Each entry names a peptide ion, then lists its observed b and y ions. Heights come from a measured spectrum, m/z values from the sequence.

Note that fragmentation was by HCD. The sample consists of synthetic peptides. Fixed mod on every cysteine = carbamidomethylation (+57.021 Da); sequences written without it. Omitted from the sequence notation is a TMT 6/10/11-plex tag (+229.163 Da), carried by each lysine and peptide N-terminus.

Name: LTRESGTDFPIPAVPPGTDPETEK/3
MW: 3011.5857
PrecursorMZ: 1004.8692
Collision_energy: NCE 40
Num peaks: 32
343.254 5 b1
365.226 2 b4++
376.276 25 y1
408.742 1 b5++
416.734 3 y5++
444.302 2 b2
487.777 1 b7++
505.318 10 y2
545.291 75 b8++
600.403 2 b3
601.809 7 y9++
606.366 18 y3
618.825 26 b9++
650.335 21 y10++
667.351 40 b10++
723.893 20 b11++
735.409 6 y4
772.420 3 b12++
807.938 6 b13++
832.461 100 y5
857.472 2 b14++
947.488 6 y6
974.547 2 b7
1048.536 3 y7
1089.574 57 b8
1105.557 9 y8
1202.610 14 y9
1236.642 11 b9
1299.663 15 y10
1333.695 2 b10
1446.779 5 b11
1614.869 2 b13

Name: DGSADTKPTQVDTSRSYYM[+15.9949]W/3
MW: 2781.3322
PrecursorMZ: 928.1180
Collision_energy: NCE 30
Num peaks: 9
345.197 30 b1
567.314 100 b7++
666.364 10 b9++
675.315 80 b5
730.393 30 b10++
779.927 20 b11++
837.441 100 b12++
1054.520 40 y15++
1109.472 20 y8

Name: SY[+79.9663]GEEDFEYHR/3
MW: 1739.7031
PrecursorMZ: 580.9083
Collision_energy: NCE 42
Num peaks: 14
156.593 7 y2++
175.119 100 y1
312.178 38 y2
317.202 32 b1
475.241 66 y3
560.232 36 b2
604.284 49 y4
617.253 68 b3
746.296 49 b4
751.352 32 y5
866.379 16 y6
875.339 13 b5
990.365 36 b6
995.422 5 y7

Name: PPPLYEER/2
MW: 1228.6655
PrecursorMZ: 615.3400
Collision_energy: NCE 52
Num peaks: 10
175.119 100 y1
304.162 48 y2
327.223 29 b1
424.276 6 b2
433.204 4 y3
596.267 4 y4
634.413 11 b4
709.352 2 y5
806.404 4 y6
903.457 6 y7

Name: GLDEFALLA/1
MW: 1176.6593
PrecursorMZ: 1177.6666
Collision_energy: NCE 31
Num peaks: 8
287.192 6 b1
400.276 11 b2
515.303 53 b3
644.345 40 b4
791.414 49 b5
862.451 100 b6
975.535 82 b7
1088.619 33 b8

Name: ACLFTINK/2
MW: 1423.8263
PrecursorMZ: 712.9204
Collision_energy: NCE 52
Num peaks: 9
301.207 100 b1
376.276 24 y1
461.238 100 b2
490.319 11 y2
574.322 31 b3
603.403 3 y3
704.450 2 y4
721.390 12 b4
822.438 2 b5

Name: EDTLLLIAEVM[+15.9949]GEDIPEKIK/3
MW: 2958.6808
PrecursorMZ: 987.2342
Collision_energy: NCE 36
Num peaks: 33
359.213 7 b1
376.276 36 y1
423.812 11 y3++
474.240 21 b2
489.360 13 y2
536.860 67 y5++
575.287 15 b3
593.402 59 y6++
650.916 8 y7++
688.371 38 b4
715.437 5 y8++
743.948 13 y9++
801.456 79 b5
817.465 5 y10++
846.618 8 y3
867.000 3 y11++
914.540 100 b6
931.521 5 y12++
967.039 5 y13++
975.660 5 y4
1023.581 3 y14++
1027.624 51 b7
1072.713 97 y5
1080.124 3 y15++
1098.661 26 b8
1136.666 2 y16++
1185.797 13 y6
1227.703 31 b9
1292.713 3 b19++
1300.824 10 y7
1326.772 11 b10
1486.888 13 y9
1774.898 3 b14

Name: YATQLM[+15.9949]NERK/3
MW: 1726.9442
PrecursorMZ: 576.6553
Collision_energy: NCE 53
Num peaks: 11
266.692 16 y2++
331.213 3 y3++
376.276 88 y1
388.235 8 y4++
393.234 100 b1
464.271 85 b2
532.377 4 y2
565.318 55 b3
693.377 36 b4
775.462 2 y4
806.461 7 b5

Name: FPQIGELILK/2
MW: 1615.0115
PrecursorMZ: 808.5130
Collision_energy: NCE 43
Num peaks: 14
376.276 69 y1
377.239 100 b1
474.291 9 b2
489.360 63 y2
602.350 34 b3
602.444 26 y3
715.434 6 b4
772.456 5 b5
844.570 4 y5
901.498 17 b6
901.592 18 y6
1127.666 6 b8
1142.735 2 y8
1239.787 18 y9

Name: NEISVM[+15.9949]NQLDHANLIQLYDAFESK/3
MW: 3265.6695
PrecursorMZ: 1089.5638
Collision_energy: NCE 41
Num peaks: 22
344.213 35 b1
376.276 66 y1
463.308 86 y2
473.256 100 b2
586.340 88 b3
592.350 41 y3
673.372 91 b4
739.419 33 y4
763.877 16 b11++
772.440 83 b5
799.396 11 b12++
810.456 69 y5
856.417 21 b13++
912.959 12 b14++
919.476 22 b6
925.483 34 y6
1033.519 10 b7
1088.546 31 y7
1161.577 8 b8
1201.630 14 y8
1329.689 8 y9
1442.773 6 y10

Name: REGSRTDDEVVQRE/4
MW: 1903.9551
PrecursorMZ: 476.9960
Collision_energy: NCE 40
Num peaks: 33
148.060 4 y1
193.639 7 b1++
258.161 5 b2++
266.148 2 y4++
272.494 6 b5+++
304.162 7 y2
306.177 4 b6+++
330.187 2 b4++
344.519 96 b7+++
382.862 100 b8+++
386.271 1 b1
416.206 2 y10+++
425.876 49 b9+++
432.220 41 y3
437.717 2 y7++
458.762 3 b6++
458.899 16 b10+++
491.921 4 b11+++
495.230 2 y8++
516.275 10 b7++
531.289 63 y4
534.608 4 b12+++
573.789 32 b8++
630.357 21 y5
638.310 33 b9++
667.321 1 y11++
687.844 16 b10++
695.831 4 y12++
737.378 5 b11++
759.400 21 y6
801.408 1 b12++
874.427 13 y7
989.453 1 y8